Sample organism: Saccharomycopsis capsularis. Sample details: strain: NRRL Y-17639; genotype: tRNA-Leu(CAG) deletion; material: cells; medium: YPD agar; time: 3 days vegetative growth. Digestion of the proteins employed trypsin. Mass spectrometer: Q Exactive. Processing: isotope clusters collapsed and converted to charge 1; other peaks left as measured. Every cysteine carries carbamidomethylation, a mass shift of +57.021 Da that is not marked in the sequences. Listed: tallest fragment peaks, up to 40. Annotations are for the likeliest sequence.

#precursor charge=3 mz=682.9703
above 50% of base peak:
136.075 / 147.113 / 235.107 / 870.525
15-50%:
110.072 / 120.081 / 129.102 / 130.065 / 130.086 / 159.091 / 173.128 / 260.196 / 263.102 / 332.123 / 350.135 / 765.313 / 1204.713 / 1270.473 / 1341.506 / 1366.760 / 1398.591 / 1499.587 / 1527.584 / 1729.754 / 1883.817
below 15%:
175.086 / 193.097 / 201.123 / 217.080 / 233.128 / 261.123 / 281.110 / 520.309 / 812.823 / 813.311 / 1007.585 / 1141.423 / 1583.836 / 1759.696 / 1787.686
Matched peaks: [(147.113, "y1"), (260.196, "y2"), (520.309, "y4"), (1398.591, "y12"), (765.313, "y13(2+)"), (1729.754, "y15"), (1883.817, "y17"), (1141.423, "b11"), (1270.473, "b12"), (1341.506, "b13"), (1527.584, "b14"), (1787.686, "b16"), (129.102, "y1-H2O"), (130.086, "y1-NH3"), (193.097, "a2"), (1499.587, "a14"), (1759.696, "a16"), (173.128, "int. SL-CO"), (201.123, "int. SL"), (233.128, "int. PY-CO"), (261.123, "int. PY"), (136.075, "Imm-Y"), (159.091, "Imm-W")]
Candidates:
1) YGPSLMPGGNEEAWPYIK + a calcium ion in place of two protons (+37.947 Da) (site open), probability 90%
Protein: 6-phosphogluconate dehydrogenase, decarboxylating (DASC09_037920, A0AAV5QPG0); Measured neutral mass: 2045.889 Da